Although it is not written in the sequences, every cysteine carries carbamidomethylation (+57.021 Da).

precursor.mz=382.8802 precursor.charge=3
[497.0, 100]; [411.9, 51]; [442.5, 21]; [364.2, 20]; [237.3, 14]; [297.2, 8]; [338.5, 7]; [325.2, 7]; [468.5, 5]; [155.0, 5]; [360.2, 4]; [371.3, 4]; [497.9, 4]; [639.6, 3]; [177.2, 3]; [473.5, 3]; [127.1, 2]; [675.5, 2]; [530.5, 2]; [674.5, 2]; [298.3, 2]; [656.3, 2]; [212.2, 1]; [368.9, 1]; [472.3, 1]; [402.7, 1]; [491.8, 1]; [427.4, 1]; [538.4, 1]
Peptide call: GPGLFSDIGKR
Confidence: 99%
Chemical formula: C51H83N15O15
Precursor error: -0.5 ppm
Matched intensity: 78%
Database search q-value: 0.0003
Species: Oryza sativa
Neutral mass: 1145.619 Da
Order not shown by the fragments: S6-D7, G9-R11
What each peak is: {"127.1": "a2", "155.0": "b2", "212.2": "b3", "297.2": "a4", "325.2": "b4", "338.5": "y6++", "360.2": "y3", "364.2": "y10+++", "411.9": "y7++", "468.5": "y8++", "472.3": "b5", "473.5": "y4", "497.0": "y9++", "675.5": "y6"}

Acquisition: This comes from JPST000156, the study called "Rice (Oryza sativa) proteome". The sample under study is from Oryza sativa. The sample: material: undifferentiated cultured cells; extract: tryptic digest. enzyme=trypsin. Spectrometer: LTQ Orbitrap. MS2 resolution: low (0.5 m/z tolerance).